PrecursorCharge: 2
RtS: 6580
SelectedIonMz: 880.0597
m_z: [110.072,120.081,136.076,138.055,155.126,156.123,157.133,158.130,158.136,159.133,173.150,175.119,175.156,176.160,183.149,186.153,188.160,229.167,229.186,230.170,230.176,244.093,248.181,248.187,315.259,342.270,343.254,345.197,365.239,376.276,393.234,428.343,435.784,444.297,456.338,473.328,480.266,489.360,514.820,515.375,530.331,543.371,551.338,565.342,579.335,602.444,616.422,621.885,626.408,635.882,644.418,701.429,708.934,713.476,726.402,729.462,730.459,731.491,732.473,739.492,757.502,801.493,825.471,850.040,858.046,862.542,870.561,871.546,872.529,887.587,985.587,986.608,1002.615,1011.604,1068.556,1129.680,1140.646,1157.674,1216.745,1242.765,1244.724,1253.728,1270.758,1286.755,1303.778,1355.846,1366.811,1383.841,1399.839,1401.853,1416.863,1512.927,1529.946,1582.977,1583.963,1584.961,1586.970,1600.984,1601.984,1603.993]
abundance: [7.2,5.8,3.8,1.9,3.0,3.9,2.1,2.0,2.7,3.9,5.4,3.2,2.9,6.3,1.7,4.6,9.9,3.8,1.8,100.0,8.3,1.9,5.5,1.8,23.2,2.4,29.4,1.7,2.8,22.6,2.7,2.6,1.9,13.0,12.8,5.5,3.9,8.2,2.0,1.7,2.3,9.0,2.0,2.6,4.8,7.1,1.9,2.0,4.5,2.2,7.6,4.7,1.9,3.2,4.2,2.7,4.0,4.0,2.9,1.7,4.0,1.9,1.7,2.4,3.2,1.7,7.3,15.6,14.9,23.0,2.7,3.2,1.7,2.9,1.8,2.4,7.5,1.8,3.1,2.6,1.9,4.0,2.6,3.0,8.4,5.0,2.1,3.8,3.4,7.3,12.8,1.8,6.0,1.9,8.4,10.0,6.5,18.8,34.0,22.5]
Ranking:
  [+229.1629]-ILSTIDRELLK[+229.1629] (99%)
Modifications: a TMT 6/10/11-plex tag on the N-terminus and a TMT 6/10/11-plex tag on K11 | Error: +1.6 ppm | Matched intensity: 59% | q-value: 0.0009 | Source protein: 26S proteasome regulatory subunit 6B (PSMC4, P43686) | Protein positions: 115-125 | Neutral mass: 1758.105 Da
Annotated peaks: 230.170 is whole tag, 315.259 is a1, 343.254 is b1, 376.276 is y1, 428.343 is a2, 435.784 is y5-NH3^2, 444.297 is y5^2, 456.338 is b2, 489.360 is y2, 514.820 is b7^2, 515.375 is a3, 543.371 is b3, 579.335 is b8^2, 602.444 is y3, 616.422 is a4, 626.408 is b4-H2O, 635.882 is b9^2, 644.418 is b4, 708.934 is y10^2, 713.476 is y4-H2O, 731.491 is y4, 739.492 is b5-H2O, 757.502 is b5, 870.561 is y5-NH3, 871.546 is prec-NH3^2, 872.529 is b6, 887.587 is y5, 985.587 is y6-NH3, 1002.615 is y6, 1011.604 is b7-NH3, 1129.680 is a8, 1140.646 is b8-NH3, 1157.674 is b8, 1216.745 is y8, 1242.765 is a9, 1253.728 is b9-NH3, 1270.758 is b9, 1286.755 is y9-NH3, 1303.778 is y9, 1355.846 is a10, 1366.811 is b10-NH3, 1383.841 is b10, 1399.839 is y10-NH3, 1416.863 is y10

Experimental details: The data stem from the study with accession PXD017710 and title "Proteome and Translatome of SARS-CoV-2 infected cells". Organism of origin: Homo sapiens. Experimental condition: run type: fraction series; material: cells; fraction: 6. Digestion protease: trypsin. Measured on Q Exactive HF (HCD).